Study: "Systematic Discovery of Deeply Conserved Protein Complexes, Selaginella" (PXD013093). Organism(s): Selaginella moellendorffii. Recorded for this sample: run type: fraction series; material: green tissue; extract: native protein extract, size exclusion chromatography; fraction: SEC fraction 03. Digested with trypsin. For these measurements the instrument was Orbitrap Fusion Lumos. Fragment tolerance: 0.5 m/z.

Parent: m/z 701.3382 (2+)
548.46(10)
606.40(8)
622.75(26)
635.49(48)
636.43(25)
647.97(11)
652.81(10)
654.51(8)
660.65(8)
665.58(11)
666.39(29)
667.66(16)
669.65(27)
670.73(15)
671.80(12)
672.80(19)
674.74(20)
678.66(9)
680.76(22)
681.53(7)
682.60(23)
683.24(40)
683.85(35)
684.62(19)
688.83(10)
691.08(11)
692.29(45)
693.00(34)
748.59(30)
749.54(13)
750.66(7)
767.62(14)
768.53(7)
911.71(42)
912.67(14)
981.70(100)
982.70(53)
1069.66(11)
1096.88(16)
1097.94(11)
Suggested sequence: ASM(+15.99)GQYISSQSVK
P(correct): 0.99
Molecular formula: C58H96N16O22S; Theoretical neutral mass: 1400.6606 Da; Bonds covered: 7 of 12; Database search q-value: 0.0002; Measured neutral mass: 1400.662 Da; Stretches of unproven order: A1-S2, G4-Q5, S9-Q10, S11-K13
Annotated peaks: 635.49 is y6 | 692.29 is parent-H2O^2 | 911.71 is y8 | 748.59 is y7 | 622.75 is y11^2 | 1096.88 is y10 | 767.62 is b7 | 912.67 is y8 M+1 | 1069.66 is b10 | 1097.94 is y10 M+1 | 548.46 is y5 | 654.51 is b6 | 768.53 is b7 M+1